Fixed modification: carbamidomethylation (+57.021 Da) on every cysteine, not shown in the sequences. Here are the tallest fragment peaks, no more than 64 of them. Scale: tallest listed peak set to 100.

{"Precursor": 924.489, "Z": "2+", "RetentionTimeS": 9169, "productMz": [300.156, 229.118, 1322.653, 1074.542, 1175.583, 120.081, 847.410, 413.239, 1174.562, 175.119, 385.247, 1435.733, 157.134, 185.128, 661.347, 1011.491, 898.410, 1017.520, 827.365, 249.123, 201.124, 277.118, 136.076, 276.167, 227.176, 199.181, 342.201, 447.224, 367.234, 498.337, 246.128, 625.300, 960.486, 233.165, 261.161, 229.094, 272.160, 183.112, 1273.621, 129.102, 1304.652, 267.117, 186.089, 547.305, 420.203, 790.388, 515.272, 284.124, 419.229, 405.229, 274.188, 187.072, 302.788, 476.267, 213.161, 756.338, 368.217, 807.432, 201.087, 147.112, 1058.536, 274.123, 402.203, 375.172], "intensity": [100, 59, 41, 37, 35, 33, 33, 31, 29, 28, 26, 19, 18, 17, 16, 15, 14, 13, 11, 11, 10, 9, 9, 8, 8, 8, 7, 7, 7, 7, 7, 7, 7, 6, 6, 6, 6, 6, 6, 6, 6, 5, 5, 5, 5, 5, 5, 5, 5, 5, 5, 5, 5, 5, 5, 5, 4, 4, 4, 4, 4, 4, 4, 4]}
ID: LDAIIFTGGIGENAAMVR [99%]
Modifications: none
Bonds covered: 16 of 17
Precursor neutral mass: 1846.963 Da
Residues whose order the peaks leave open: L1-D2
What each peak is: imm F = 120.081, int(AI-CO) = 157.134, y1 = 175.119, int(AI) = 185.128, int(NA) = 186.089, int(DA) = 187.072, int(II-CO) = 199.181, a2 = 201.124, int(II) = 227.176, b2 = 229.118, int(IF-CO) = 233.165, int(FT) = 249.123, int(IF) = 261.161, a3 = 272.160, int(AAM) = 274.123, y2 = 274.188, b3 = 300.156, a4 = 385.247, y3 = 405.229, b4 = 413.239, int(IFTG) = 419.229, y4 = 476.267, y5 = 547.305, y6 = 661.347, y7 = 790.388, y8 = 847.410, y9 = 960.486, y10 = 1017.520, y11 = 1074.542, y12 = 1175.583, y13-H2O = 1304.652, y13 = 1322.653, y14 = 1435.733
Likely co-fragmented peptide: FEANNVYLAAMYGETR, 2+, precursor 924.93. Ions: y2 = 276.167, b2 = 277.118, y6 = 756.338, y8 = 898.410, y9 = 1011.491, y10 = 1174.562, y11 = 1273.621

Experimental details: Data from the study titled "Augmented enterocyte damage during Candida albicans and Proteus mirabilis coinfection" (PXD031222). Species listed for the study: Candida albicans and Proteus mirabilis HI4320. Recorded for this sample: strain: HI4320; medium: KBM cell culture medium; treatment: none (unconditioned medium); time: 5 h. Digestion: trypsin. Spectrometer: Q Exactive HF.